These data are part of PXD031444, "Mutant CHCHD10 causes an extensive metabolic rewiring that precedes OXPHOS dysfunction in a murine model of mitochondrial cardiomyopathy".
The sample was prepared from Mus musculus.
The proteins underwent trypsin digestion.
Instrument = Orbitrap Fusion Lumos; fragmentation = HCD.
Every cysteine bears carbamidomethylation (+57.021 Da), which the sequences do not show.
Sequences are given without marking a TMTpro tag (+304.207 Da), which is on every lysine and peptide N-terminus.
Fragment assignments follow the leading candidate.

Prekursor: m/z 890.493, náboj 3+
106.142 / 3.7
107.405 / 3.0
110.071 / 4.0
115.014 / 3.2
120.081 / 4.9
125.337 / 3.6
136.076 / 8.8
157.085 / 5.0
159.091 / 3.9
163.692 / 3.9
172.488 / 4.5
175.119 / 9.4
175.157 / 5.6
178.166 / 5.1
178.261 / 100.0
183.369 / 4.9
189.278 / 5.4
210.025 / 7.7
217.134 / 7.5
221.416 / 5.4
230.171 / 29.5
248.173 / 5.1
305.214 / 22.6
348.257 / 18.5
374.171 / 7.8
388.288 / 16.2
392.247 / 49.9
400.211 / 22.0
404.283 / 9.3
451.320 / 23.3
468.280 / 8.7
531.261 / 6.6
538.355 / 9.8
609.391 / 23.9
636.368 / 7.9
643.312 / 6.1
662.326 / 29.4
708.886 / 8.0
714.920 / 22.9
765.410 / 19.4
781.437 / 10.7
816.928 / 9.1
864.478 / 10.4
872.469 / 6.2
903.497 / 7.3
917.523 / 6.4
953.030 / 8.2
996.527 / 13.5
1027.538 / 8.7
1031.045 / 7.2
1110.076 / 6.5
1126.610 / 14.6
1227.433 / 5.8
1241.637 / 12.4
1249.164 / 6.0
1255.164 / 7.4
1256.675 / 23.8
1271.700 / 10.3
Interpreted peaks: [(451.320, "y1"), (538.355, "y2"), (609.391, "y3"), (781.437, "y5"), (996.527, "y7"), (714.920, "y8 2+"), (903.497, "y11 2+"), (953.030, "y12 2+"), (392.247, "b1"), (636.368, "b3"), (765.410, "b4"), (864.478, "b5"), (1027.538, "b6"), (1126.610, "b7"), (1241.637, "b8"), (1031.045, "b13 2+"), (1110.076, "b15 2+"), (872.469, "b10-NH3 2+"), (374.171, "int PFE"), (120.081, "imm. F"), (136.076, "imm. Y"), (305.214, "cleaved tag")]
Hits:
* SPFEVYVDKSQGDASK - firm
PTMs: only the fixed ones; Molecular formula: C101[13C]21H192N22[15N]6O37; Bonds covered: 12 of 15; Source protein: Filamin-A (Flna, Q8BTM8); Location: 368-383; Organism: Mus musculus; Observed mass: 2668.457 Da